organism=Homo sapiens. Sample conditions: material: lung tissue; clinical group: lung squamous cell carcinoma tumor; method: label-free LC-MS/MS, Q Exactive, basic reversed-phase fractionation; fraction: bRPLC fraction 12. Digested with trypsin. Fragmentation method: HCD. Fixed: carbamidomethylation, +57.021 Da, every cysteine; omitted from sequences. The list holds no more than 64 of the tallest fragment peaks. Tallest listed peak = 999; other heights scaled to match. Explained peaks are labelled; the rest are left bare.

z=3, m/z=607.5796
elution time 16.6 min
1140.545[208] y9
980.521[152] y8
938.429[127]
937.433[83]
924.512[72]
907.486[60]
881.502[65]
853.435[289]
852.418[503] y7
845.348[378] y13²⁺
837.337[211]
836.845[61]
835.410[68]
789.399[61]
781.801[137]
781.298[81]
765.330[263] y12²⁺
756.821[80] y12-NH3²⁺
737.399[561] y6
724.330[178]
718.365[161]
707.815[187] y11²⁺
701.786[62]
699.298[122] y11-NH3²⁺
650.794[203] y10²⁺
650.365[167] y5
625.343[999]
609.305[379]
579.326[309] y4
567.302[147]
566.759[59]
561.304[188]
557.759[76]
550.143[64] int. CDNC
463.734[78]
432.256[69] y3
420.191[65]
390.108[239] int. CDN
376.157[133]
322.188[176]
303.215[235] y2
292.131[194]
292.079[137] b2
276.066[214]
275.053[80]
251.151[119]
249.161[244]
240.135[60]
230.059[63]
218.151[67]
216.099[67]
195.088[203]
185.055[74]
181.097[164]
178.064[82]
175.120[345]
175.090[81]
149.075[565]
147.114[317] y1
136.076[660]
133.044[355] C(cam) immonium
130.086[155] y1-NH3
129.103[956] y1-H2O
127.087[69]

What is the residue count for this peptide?
It contains 14 residues.

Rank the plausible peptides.
MCDNCCKDSAFERK (almost certain)

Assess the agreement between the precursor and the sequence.
Since the calculated m/z is 607.5776, the error works out to +3.3 ppm.

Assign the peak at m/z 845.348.
At m/z 845.348 the ion is y13²⁺, which denotes the last 13 residues (CDNCCKDSAFERK), charge 2+.

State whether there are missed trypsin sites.
After K7 and R13; 2 in total.

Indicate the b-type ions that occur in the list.
b2.